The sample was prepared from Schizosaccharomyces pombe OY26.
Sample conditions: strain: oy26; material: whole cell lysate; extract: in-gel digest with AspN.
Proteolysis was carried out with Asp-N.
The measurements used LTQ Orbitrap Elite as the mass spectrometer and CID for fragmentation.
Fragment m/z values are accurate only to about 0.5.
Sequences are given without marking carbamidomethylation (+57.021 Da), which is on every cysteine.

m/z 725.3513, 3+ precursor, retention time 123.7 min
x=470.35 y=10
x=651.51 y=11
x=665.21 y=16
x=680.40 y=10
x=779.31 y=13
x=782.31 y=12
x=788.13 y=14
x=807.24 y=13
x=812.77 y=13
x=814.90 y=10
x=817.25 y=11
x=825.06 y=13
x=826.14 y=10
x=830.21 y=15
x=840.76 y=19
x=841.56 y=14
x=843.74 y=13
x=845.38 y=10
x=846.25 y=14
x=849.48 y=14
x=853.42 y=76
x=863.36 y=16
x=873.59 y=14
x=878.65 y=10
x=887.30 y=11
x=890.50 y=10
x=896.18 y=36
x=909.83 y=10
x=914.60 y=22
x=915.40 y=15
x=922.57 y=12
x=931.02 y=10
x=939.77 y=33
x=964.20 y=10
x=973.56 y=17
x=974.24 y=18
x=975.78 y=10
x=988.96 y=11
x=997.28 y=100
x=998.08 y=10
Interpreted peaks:
b18++: 997.28
b16++: 896.18
b17++: 939.77
y8: 974.24
y17++: 973.56
y7: 846.25
Possible sequences:
* DIAGIIKNDFLQQNGYSDY | confident, 99%
PTMs: none
Monoisotopic mass: 2173.0328 Da
Precursor error: -0.3 ppm
Matched intensity: 31%
Bond coverage: 6 of 18
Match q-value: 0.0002
Taxon: Schizosaccharomyces pombe
Observed mass: 2173.032 Da
Residues the ladder does not order: D1-I2, A3-L11, Q13-Y16